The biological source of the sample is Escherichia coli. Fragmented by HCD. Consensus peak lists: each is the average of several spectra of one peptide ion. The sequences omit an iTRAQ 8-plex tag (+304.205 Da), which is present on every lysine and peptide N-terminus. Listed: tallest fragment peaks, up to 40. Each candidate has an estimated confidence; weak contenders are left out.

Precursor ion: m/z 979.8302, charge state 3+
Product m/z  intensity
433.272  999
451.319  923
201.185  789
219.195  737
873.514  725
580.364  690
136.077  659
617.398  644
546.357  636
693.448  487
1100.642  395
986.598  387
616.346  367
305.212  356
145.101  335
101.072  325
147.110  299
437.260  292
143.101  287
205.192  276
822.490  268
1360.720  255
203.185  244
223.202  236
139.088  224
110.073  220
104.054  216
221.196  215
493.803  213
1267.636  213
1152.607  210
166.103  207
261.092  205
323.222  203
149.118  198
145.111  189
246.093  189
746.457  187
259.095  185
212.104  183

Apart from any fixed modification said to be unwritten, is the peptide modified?
No, nothing to report.

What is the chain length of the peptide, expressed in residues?
It contains 19 residues.

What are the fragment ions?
[(451.319, "y1 +K"), (580.364, "y2 +E"), (693.448, "y3 +I"), (822.490, "y4 +E"), (1152.607, "y7 +SDQ"), (1267.636, "y8 +D"), (433.272, "b1 +Q"), (546.357, "b2 +L"), (617.398, "b3 +A"), (873.514, "b5 +QQ"), (986.598, "b6 +L"), (1100.642, "b7 +N"), (1360.720, "b9 +ME"), (246.093, "int. NM"), (261.092, "int. ME"), (101.072, "immonium Q"), (104.054, "immonium M"), (136.077, "immonium Y"), (305.212, "cleaved tag")]

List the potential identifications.
QLAQQLNMEFYDSDQEIEK
Chance of being right: 0.99

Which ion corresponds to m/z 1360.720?
Ion b9 is the peak at m/z 1360.720: the first 9 residues (QLAQQLNME), charge 1+.

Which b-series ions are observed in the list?
b1, b2, b3, b5, b6, b7 and b9.

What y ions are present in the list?
y1, y2, y3, y4, y7 and y8.

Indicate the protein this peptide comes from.
Shikimate kinase 1 (aroK, P0A6D7), residues 23 to 41.